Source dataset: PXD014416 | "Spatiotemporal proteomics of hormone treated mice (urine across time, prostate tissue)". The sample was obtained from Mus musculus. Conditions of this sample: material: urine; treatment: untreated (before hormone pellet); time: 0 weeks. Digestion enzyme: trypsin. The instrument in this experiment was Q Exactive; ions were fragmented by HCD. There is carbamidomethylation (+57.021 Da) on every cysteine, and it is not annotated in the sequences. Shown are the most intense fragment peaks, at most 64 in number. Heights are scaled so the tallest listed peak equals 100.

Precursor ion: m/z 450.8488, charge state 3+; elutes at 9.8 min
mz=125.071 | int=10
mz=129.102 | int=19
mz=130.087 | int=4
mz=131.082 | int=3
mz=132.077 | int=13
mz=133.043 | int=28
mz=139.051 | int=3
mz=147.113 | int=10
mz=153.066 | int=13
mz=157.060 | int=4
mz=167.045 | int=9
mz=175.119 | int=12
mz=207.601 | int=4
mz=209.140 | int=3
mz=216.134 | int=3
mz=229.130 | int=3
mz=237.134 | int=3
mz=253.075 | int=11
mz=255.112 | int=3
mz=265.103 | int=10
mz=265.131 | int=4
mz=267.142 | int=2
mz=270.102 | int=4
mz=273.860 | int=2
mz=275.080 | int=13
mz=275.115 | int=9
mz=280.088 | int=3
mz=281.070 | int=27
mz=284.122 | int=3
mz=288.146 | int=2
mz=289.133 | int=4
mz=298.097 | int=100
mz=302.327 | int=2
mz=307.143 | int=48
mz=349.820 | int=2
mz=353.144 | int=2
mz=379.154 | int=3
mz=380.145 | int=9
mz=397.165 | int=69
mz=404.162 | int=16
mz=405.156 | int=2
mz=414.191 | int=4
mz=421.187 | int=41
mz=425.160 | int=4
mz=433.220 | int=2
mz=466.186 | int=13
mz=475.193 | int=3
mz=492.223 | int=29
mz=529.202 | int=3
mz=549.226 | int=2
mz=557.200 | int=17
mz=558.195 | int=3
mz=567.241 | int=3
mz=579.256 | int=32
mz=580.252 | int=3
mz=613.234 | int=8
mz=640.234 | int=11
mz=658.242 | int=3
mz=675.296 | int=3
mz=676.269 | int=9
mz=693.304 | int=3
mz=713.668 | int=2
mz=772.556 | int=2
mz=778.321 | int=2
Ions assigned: 147.113 is y1; 307.143 is y2; 421.187 is y3; 492.223 is y4; 579.256 is y5; 693.304 is y6; 298.097 is b2; 397.165 is b3; 557.200 is b4; 658.242 is b5; 129.102 is y1-H2O; 130.087 is y1-NH3; 289.133 is y2-H2O; 404.162 is y3-NH3; 475.193 is y4-NH3; 676.269 is y6-NH3; 280.088 is b2-H2O; 379.154 is b3-H2O; 640.234 is b5-H2O; 133.043 is a1; 270.102 is a2; 529.202 is a4; 209.140 is internal HV-CO; 237.134 is internal HV; 275.080 is internal NC
Call: CHVCTNSANCK
How sure: almost certain
Other contenders: none in contention
PTMs: only the fixed ones; Calculated mass: 1349.5275 Da; Share of listed intensity explained: 68%; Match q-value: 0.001; Protein match: Lymphocyte antigen 6D (Ly6d, P35459); Location: 23-33